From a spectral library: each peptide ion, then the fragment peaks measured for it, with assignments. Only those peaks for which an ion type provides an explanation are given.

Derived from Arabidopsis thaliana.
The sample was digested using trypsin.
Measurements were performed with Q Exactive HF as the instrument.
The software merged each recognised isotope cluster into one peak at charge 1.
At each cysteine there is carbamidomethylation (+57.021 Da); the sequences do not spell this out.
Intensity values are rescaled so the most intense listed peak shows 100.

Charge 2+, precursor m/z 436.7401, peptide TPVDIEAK
70.066 22 Imm-P;
72.081 10 Imm-V;
74.061 15 a1;
84.045 4 Imm-E-H2O;
84.081 5 Imm-K-NH3;
86.097 5 Imm-L/I;
129.103 11 y1-H2O;
130.086 6 y1-NH3;
147.113 11 y1;
169.134 12 internal PV-CO;
171.113 24 a2;
197.129 6 internal PV;
199.108 13 b2;
200.139 2 y2-H2O;
201.124 3 y2-NH3;
218.150 25 y2;
229.117 1 internal DI;
298.175 3 b3;
312.155 6 internal PVD;
329.183 2 y3-H2O;
347.193 3 y3;
358.158 3 internal DIE;
395.191 1 b4-H2O;
413.202 3 b4;
425.238 2 internal PVDI;
460.276 6 y4;
554.279 4 internal PVDIE;
575.303 23 y5;
674.371 23 y6;
771.425 100 y7;
872.471 17 precursor
Match probability: 99%